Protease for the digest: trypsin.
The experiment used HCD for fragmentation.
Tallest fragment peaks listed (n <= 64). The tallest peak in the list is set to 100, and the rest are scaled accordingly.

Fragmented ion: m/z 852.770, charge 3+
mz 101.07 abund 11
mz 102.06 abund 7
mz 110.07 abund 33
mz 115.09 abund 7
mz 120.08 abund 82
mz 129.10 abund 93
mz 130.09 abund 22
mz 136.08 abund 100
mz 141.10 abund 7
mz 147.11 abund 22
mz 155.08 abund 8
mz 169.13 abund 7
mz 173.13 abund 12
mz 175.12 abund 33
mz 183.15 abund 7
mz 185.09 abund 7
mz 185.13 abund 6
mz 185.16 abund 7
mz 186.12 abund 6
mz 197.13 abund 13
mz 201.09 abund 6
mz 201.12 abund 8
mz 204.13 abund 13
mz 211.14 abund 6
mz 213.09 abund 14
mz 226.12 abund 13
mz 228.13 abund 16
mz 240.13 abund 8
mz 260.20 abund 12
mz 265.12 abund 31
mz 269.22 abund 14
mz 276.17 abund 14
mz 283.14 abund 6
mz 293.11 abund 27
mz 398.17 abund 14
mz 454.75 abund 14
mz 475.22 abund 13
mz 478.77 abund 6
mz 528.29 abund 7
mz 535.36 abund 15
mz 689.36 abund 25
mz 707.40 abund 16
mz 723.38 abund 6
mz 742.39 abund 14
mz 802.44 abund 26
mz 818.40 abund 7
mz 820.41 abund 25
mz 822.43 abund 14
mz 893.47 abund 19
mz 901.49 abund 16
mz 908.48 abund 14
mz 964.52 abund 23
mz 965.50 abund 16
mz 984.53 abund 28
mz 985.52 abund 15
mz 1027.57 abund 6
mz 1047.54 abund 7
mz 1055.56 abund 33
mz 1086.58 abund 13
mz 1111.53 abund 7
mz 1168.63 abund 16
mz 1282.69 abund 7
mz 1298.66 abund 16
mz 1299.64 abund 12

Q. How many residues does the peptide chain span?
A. A total of 22 residues.

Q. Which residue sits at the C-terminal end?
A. The residue is lysine (K).

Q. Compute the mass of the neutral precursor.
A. Multiplying (m/z − 1.00728) by 3 gives a neutral mass of 2555.288 Da.

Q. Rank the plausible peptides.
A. FPNRLNLEAINYM(ox)AADGDFKIK
Confidence: almost certain, 99%

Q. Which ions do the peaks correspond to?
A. y1 147.11 | y2 260.20 | y4 535.36 | y6 707.40 | y7 822.43 | y8 893.47 | y9 964.52 | y10 1111.53 | b6 742.39 | b8 984.53 | b9 1055.56 | b9 2+ 528.29 | b10 1168.63 | b11 1282.69 | b12 2+ 723.38 | y1-H2O 129.10 | y1-NH3 130.09 | y10-CH4SO 1047.54 | a9 1027.57 | immonium E 102.06 | immonium F 120.08 | immonium Y 136.08

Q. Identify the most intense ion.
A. m/z 136.08 represents immonium Y, namely the immonium ion of tyrosine.

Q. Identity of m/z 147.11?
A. The ion y1 accounts for m/z 147.11: the last residue (K), charge 1+.